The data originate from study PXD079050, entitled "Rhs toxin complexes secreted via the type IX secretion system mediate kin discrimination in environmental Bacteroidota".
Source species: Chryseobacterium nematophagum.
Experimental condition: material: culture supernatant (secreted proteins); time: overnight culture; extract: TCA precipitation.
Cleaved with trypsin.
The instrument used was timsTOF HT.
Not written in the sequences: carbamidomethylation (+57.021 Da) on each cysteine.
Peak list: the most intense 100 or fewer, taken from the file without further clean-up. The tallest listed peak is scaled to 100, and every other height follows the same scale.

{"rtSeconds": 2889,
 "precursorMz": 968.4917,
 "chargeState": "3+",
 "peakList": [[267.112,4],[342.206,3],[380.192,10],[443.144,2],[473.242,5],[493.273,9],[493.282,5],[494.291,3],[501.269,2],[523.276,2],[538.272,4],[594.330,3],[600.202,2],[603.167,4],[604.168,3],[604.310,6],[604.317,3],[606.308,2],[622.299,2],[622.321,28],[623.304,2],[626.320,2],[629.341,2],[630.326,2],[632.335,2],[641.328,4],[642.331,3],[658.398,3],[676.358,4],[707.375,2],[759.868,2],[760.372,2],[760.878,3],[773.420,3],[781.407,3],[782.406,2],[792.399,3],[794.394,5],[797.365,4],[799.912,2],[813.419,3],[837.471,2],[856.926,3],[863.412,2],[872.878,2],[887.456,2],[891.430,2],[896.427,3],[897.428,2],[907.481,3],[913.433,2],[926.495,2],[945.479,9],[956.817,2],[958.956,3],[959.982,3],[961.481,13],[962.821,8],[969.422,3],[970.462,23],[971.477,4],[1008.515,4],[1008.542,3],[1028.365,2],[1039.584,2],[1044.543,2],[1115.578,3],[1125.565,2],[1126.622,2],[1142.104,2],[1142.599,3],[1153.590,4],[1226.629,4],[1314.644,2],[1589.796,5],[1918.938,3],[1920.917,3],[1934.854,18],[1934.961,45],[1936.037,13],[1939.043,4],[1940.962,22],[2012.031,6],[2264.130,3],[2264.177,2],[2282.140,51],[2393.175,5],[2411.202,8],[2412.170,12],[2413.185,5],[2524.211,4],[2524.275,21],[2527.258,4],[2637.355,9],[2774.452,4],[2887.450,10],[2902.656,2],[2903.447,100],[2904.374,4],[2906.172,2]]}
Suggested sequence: EHILEPGDIQSAIDAAQAVGDDNIQKR, high, 99%
PTMs: none
Formula: C122H199N37O45
Monoisotopic mass: 2902.4421 Da
Precursor error: +3.9 ppm
Bond coverage: 14 of 26
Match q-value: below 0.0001
Ion assignments:
2903.447  precursor
2282.140  y22
622.321  b5
1940.962  b19-H2O
2524.275  y24
380.192  b3
945.479  y8
2637.355  y25
493.273  b4
2411.202  y23
962.821  precursor-NH3^3
604.310  b5-H2O
1589.796  b15
493.282  int HILE
473.242  y8^2
2393.175  y23-H2O
267.112  b2
971.477  b19-NH3^2
1008.515  b20^2
2774.452  y26
1226.629  y11-NH3
1115.578  y10
760.878  b14^2 M+2
594.330  a5
773.420  y6
658.398  y5
2264.130  y22-H2O
1044.543  y9
759.868  b14^2
760.372  b14^2 M+1
891.430  b8